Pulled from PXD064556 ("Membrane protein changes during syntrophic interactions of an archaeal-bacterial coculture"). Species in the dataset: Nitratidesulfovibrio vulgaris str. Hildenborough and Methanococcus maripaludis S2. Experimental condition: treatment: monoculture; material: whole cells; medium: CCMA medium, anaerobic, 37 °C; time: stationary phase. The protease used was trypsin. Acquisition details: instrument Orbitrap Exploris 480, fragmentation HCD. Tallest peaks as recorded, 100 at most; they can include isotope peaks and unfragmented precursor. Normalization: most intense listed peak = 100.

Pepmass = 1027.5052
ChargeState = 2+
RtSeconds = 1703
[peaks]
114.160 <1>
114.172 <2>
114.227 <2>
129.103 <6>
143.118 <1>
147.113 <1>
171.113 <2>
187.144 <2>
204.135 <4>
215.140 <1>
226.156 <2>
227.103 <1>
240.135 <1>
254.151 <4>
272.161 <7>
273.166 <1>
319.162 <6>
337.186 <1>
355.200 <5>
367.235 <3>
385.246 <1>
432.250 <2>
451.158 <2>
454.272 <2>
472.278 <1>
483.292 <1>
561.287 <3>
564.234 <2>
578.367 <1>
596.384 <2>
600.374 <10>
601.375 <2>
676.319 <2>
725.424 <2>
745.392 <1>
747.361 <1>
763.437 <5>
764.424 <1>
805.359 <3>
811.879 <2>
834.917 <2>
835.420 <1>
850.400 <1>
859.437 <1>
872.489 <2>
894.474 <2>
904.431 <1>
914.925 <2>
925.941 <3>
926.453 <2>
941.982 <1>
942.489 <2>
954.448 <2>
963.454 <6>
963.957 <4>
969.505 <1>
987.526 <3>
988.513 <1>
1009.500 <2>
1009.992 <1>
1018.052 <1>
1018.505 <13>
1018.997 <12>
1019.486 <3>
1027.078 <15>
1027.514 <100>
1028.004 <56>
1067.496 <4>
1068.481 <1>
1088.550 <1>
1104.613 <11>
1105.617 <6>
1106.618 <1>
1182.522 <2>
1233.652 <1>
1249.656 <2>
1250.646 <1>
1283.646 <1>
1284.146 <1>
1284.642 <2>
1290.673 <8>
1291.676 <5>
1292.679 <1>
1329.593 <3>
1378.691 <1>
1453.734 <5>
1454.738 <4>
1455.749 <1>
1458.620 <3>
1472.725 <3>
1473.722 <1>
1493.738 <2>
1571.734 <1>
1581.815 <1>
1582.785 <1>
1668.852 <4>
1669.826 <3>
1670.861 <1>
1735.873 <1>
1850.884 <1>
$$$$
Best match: KPEKLEFDYVEDEIDGK (secure, 99%)
Formula: C92H140N20O33 | Bonds covered: 16 of 16 | Source protein: Archaeal glutamate synthase [NADPH] (gltB, Q6M137) | Residues the ladder does not order: none
Labelled peaks: 1018.505 = prec-H2O++ | 963.454 = y16++ | 319.162 = y3 | 129.103 = y1-H2O | 355.200 = b3 | 204.135 = y2 | 1067.496 = y9 | 963.957 = y16++ 13C | 987.526 = b8 | 925.941 = b15++ | 1458.620 = y12 | 561.287 = y5 | 1329.593 = y11 | 805.359 = y7 | 725.424 = b6 | 1249.656 = b10 | 432.250 = y4 | 914.925 = y15++ | 1493.738 = b12 | 811.879 = b13++ | 596.384 = b5 | 872.489 = b7 | 1182.522 = y10 | 954.448 = b16++ | 676.319 = y6 | 226.156 = b2 | 1378.691 = b11 | 147.113 = y1 | 483.292 = b4 | 747.361 = b12++ | 337.186 = b3-H2O | 1850.884 = b15 | 1571.734 = y13 | 969.505 = b8-H2O | 1735.873 = b14 | 904.431 = y8 | 850.400 = y14++ | 859.437 = b14-H2O++ | 227.103 = internal-PE | 578.367 = b5-H2O
Probable co-eluting peptide: AVTISQYGEPLMYPEKVK [z=2] - 171.113 = b2 | 272.161 = b3 | 385.246 = b4 | 472.278 = b5 | 600.374 = y5 | 763.437 = y6 | 894.474 = y7 | 1104.613 = y9 | 1233.652 = y10 | 1290.673 = y11 | 1581.815 = y13